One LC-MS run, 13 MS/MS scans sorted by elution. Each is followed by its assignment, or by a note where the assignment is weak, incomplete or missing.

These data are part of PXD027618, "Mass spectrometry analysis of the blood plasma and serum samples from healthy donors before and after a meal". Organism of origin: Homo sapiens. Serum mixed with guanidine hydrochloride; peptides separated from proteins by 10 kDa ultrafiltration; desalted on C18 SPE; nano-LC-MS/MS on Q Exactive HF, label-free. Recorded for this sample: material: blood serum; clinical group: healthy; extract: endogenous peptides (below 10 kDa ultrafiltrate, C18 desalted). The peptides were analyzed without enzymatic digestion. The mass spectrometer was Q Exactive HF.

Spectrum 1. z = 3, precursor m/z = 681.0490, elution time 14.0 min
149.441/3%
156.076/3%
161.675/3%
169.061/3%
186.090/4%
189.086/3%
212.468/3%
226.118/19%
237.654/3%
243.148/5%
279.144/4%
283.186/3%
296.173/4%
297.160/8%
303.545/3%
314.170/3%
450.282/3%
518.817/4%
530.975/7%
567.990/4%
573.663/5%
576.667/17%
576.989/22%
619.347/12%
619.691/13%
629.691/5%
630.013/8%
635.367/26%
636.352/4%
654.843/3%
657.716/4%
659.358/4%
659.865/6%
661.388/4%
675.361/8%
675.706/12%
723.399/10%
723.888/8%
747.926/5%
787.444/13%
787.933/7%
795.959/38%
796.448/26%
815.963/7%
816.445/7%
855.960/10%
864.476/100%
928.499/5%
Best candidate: ANKPGKQSGHPKFPRVRH
Probability: 0.90
Interpreted peaks: 156.076 = y1; 518.817 = y8++; 659.358 = y11++; 723.399 = y12++; 787.444 = y13++; 864.476 = y15++; 928.499 = y16++; 619.347 = y16+++; 186.090 = b2; 314.170 = b3; 815.963 = b15++; 855.960 = y15-NH3++; 169.061 = b2-NH3; 296.173 = b3-H2O; 297.160 = b3-NH3; 226.118 = b5-NH3++; 675.361 = p-NH3+++; 243.148 = internal NK; 619.691 = y16+++ isotope; 659.865 = y11++ isotope; 675.706 = p-NH3+++ isotope; 787.933 = y13++ isotope

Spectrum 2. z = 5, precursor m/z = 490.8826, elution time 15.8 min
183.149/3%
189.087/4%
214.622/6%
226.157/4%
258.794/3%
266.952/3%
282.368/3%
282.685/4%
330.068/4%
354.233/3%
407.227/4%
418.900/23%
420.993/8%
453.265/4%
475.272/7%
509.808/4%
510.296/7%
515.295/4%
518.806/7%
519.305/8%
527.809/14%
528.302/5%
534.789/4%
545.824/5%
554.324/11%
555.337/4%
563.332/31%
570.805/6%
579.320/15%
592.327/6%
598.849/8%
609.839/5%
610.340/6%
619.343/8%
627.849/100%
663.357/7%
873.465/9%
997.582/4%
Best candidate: KPKKPLTSSSAAPQRPISTQRTA
Probability: 0.90
Interpreted peaks: 475.272 = y4; 663.357 = y6; 873.465 = y8; 515.295 = y9++; 579.320 = y10++; 627.849 = y11++; 418.900 = y11+++; 226.157 = b2; 527.809 = b10++; 563.332 = b11++; 598.849 = b12++; 570.805 = y10-NH3++; 619.343 = y11-NH3++; 518.806 = b10-H2O++; 519.305 = b10-NH3++; 554.324 = b11-H2O++; 189.087 = internal TS; 528.302 = b10++ isotope

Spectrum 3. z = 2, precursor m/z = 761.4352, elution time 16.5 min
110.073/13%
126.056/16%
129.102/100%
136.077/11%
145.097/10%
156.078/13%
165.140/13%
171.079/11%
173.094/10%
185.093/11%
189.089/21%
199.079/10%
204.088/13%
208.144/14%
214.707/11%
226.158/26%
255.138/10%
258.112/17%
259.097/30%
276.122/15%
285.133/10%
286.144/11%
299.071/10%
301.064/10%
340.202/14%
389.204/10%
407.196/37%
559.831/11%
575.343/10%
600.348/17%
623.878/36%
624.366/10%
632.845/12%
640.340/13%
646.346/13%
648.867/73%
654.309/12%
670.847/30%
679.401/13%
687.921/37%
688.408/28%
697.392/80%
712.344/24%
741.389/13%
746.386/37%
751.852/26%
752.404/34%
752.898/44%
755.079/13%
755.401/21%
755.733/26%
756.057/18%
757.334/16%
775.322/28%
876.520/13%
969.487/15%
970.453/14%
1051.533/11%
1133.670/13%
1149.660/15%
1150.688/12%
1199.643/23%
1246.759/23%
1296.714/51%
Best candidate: KPPPQKSLKELQE
Probability: 0.95
Interpreted peaks: 276.122 = y2; 389.204 = y3; 646.346 = y5; 1199.643 = y10; 600.348 = y10++; 1296.714 = y11; 648.867 = y11++; 697.392 = y12++; 226.158 = b2; 876.520 = b8; 1133.670 = b10; 1246.759 = b11; 623.878 = b11++; 687.921 = b12++; 258.112 = y2-H2O; 259.097 = y2-NH3; 640.340 = y11-NH3++; 688.408 = y12-H2O++; 208.144 = b2-H2O; 679.401 = b12-NH3++; 752.898 = p-NH3++

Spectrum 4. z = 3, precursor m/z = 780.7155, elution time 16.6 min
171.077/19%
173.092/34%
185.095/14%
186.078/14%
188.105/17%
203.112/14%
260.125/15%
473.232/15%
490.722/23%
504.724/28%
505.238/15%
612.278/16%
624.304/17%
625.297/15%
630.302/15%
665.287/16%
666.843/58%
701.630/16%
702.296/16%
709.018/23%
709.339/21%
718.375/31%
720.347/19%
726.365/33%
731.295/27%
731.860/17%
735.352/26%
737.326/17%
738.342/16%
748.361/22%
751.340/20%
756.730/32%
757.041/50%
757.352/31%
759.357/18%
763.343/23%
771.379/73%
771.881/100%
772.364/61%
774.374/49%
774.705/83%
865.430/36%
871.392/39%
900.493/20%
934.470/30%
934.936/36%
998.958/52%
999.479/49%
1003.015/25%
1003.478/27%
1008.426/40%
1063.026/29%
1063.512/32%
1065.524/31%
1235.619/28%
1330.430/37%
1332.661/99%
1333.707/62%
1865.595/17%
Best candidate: NTKESSSHHPGIAEFPSRGKSS
Probability: 0.90
Interpreted peaks: 718.375 = y7; 865.430 = y8; 1065.524 = y10; 1235.619 = y12; 1332.661 = y13; 666.843 = y13++; 735.352 = y14++; 934.470 = y18++; 998.958 = y19++; 1063.026 = y20++; 709.018 = y20+++; 473.232 = b4; 871.392 = b8; 1008.426 = b9; 504.724 = b9++; 738.342 = b14++; 726.365 = y14-H2O++; 665.287 = b13-NH3++; 188.105 = a2; 774.705 = p-H2O+++; 1063.512 = y20++ isotope

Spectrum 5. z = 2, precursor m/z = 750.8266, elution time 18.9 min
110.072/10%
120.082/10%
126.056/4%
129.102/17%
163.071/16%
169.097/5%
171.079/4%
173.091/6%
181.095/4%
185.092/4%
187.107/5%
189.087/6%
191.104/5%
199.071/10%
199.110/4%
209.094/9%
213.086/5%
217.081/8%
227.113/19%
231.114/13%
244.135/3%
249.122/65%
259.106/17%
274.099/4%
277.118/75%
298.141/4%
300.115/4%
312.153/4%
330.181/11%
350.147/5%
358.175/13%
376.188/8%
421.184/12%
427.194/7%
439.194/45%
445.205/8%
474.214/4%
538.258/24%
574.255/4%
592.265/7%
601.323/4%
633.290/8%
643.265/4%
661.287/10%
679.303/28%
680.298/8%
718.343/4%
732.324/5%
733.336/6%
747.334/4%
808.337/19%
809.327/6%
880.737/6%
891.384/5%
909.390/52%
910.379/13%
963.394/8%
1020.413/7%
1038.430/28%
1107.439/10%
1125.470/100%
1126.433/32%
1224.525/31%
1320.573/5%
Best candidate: EFVSETESRGSESG
Probability: 0.99
Interpreted peaks: 163.071 = y2; 679.303 = y7; 808.337 = y8; 1038.430 = y10; 1125.470 = y11; 1224.525 = y12; 277.118 = b2; 376.188 = b3; 592.265 = b5; 909.390 = b8; 274.099 = y3-H2O; 661.287 = y7-H2O; 1020.413 = y10-H2O; 1107.439 = y11-H2O; 259.106 = b2-H2O; 358.175 = b3-H2O; 445.205 = b4-H2O; 574.255 = b5-H2O; 891.384 = b8-H2O; 1320.573 = b12-H2O; 249.122 = a2; 169.097 = internal VS-H2O; 187.107 = internal VS; 189.087 = internal SE-CO; 199.071 = internal SE-H2O; 217.081 = internal SE; 120.082 = immonium F; 680.298 = y7 isotope; 809.327 = y8 isotope; 910.379 = b8 isotope

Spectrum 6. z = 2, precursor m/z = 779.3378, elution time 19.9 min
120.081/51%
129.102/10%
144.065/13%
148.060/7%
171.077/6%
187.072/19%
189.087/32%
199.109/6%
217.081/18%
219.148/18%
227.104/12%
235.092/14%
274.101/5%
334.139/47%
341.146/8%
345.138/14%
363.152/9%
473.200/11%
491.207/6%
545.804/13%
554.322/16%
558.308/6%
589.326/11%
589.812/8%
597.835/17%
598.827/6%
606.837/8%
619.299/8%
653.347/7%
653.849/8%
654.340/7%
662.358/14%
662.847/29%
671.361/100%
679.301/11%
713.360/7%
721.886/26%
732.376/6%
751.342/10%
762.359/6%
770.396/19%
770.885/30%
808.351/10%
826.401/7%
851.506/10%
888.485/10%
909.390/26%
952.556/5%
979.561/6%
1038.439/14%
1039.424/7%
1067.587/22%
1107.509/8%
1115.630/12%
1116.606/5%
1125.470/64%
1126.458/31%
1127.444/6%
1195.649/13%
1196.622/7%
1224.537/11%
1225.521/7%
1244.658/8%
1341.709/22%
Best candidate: GEFVSETESRGSESG
Probability: 0.99
Interpreted peaks: 679.301 = y7; 808.351 = y8; 909.390 = y9; 1038.439 = y10; 1125.470 = y11; 1224.537 = y12; 187.072 = b2; 334.139 = b3; 274.101 = y3-H2O; 120.081 = immonium F; 1126.458 = y11 isotope; 1127.444 = y11 2nd isotope; 1225.521 = y12 isotope
Apparently also in the isolation window: DTPENLRLKQQSE, 2+, precursor 779.40. Ions: 148.060 = y1; 217.081 = b2; 235.092 = y2; 363.152 = y3; 491.207 = y4; 619.299 = y5; 826.401 = b7; 888.485 = y7; 1067.587 = b9; 1115.630 = y9; 1195.649 = b10; 1244.658 = y10; 1341.709 = y11

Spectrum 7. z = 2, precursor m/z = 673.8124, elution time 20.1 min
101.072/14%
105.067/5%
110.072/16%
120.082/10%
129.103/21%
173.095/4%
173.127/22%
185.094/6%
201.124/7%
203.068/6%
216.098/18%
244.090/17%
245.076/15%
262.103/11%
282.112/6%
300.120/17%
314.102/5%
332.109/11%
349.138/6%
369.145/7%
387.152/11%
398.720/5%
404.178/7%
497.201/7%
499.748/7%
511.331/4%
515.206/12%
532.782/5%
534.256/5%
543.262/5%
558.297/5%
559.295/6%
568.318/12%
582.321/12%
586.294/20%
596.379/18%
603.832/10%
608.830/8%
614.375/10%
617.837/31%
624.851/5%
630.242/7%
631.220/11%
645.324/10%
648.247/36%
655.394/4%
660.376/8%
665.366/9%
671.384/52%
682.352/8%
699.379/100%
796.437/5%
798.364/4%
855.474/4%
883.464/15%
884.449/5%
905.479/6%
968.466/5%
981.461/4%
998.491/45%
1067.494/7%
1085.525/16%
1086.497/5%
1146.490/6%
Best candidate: SLDRNLPSDSQD
Probability: 0.98
Interpreted peaks: 262.103 = y2; 349.138 = y3; 648.247 = y6; 1146.490 = y10; 201.124 = b2; 586.294 = b5; 699.379 = b6; 796.437 = b7; 398.720 = b7++; 883.464 = b8; 998.491 = b9; 499.748 = b9++; 1085.525 = b10; 543.262 = b10++; 244.090 = y2-H2O; 245.076 = y2-NH3; 332.109 = y3-NH3; 630.242 = y6-H2O; 631.220 = y6-NH3; 682.352 = b6-NH3; 981.461 = b9-NH3; 534.256 = b10-H2O++; 173.127 = a2; 558.297 = a5; 671.384 = a6; 855.474 = a8; 185.094 = internal PS; 203.068 = internal SD; 216.098 = internal SQ; 282.112 = internal PSD-H2O; 300.120 = internal PSD; 387.152 = internal PSDS; 515.206 = internal PSDSQ; 101.072 = immonium Q

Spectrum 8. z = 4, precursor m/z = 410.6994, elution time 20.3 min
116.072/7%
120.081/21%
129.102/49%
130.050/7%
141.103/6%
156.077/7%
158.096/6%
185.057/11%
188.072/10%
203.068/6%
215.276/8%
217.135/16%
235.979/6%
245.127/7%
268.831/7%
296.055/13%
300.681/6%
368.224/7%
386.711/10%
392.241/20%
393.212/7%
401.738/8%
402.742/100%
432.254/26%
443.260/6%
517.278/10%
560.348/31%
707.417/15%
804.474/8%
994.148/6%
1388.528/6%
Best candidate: DDM[+15.9949]TKNDPFKARVS
Probability: 0.90
Interpreted peaks: 432.254 = y4; 560.348 = y5; 707.417 = y6; 804.474 = y7; 402.742 = y7++; 268.831 = y7+++; 517.278 = y9++; 203.068 = a2; 217.135 = internal PF-CO; 245.127 = internal PF; 120.081 = immonium F

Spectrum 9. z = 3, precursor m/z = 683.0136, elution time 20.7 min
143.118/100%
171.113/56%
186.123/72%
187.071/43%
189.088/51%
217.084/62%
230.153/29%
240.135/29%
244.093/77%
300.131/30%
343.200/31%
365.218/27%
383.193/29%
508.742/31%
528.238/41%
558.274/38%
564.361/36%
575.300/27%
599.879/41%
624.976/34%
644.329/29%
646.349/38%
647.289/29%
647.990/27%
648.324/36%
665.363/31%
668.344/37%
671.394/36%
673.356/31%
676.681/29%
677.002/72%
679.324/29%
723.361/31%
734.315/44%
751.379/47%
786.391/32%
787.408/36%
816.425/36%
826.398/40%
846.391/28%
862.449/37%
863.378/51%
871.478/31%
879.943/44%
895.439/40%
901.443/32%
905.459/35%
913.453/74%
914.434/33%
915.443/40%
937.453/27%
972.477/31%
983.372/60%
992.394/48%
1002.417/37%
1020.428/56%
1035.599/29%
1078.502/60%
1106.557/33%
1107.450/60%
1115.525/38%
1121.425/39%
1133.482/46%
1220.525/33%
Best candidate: GLMDGKGGGKDVSAQATGKNVG
Probability: 0.90
Interpreted peaks: 575.300 = y6; 646.349 = y7; 723.361 = y16++; 171.113 = b2; 901.443 = b10; 508.742 = b11++; 1115.525 = b12; 558.274 = b12++; 787.408 = b17++; 879.943 = b19++; 914.434 = y10-H2O; 915.443 = y10-NH3; 143.118 = a2; 677.002 = p-H2O+++; 343.200 = internal KDV

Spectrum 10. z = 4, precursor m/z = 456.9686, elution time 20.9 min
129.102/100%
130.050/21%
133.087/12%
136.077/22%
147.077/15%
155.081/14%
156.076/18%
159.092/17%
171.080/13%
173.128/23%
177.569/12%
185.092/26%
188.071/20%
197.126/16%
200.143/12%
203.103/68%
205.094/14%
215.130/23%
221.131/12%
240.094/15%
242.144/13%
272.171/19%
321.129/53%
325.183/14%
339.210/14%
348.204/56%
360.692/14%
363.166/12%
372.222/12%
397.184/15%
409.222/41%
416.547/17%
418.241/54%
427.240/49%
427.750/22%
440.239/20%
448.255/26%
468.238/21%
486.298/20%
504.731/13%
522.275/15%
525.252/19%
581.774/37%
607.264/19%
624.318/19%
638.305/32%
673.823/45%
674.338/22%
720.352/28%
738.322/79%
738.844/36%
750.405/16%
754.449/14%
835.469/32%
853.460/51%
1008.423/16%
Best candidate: NTKESSSHHPGIAEFPS
Probability: 0.90
Interpreted peaks: 203.103 = y2; 720.352 = y7; 1008.423 = b9; 504.731 = b9++; 581.774 = b11++; 638.305 = b12++; 673.823 = b13++; 738.322 = b14++; 185.092 = y2-H2O; 624.318 = y12-H2O++; 242.144 = internal GIA; 468.238 = internal PGIAE

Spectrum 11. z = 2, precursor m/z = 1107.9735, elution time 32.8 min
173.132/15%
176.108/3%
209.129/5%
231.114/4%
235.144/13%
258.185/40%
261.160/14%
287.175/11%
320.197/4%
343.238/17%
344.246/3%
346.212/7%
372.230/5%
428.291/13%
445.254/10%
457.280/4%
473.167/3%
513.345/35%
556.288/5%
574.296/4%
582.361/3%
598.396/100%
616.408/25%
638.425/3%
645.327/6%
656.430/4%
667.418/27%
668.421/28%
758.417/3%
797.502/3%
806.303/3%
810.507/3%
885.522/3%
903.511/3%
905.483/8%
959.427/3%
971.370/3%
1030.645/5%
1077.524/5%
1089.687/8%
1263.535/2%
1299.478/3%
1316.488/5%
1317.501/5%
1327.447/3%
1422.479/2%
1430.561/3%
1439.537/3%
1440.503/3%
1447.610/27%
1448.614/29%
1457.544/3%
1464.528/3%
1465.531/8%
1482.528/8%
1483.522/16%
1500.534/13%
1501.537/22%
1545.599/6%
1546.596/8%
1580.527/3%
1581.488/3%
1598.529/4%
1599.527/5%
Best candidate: no peptide assigned

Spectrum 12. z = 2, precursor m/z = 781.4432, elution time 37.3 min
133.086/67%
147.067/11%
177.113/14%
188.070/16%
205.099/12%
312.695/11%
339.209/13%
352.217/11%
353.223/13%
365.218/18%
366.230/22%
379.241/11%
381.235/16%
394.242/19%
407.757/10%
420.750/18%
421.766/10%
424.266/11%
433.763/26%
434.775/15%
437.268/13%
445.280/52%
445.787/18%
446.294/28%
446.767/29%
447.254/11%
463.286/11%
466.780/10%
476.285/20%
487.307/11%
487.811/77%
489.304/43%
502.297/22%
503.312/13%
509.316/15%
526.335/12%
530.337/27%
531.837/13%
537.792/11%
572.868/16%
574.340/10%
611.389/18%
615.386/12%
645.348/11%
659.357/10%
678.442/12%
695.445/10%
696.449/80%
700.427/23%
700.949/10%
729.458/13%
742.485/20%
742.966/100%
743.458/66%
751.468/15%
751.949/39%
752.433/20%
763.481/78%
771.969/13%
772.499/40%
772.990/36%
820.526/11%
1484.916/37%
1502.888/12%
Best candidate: unknown

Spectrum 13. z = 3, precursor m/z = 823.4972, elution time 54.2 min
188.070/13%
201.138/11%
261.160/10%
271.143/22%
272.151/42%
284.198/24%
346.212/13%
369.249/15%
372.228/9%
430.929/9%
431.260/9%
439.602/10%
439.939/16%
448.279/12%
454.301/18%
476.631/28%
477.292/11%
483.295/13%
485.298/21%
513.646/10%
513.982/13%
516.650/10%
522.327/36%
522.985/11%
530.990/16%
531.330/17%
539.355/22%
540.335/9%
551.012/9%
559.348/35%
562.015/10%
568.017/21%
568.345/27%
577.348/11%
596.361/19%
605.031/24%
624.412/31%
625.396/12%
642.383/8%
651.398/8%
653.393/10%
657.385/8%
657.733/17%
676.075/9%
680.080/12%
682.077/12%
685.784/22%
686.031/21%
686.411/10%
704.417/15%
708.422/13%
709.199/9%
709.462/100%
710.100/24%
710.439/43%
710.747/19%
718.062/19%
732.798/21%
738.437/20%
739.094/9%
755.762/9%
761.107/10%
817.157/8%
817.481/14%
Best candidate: no confident match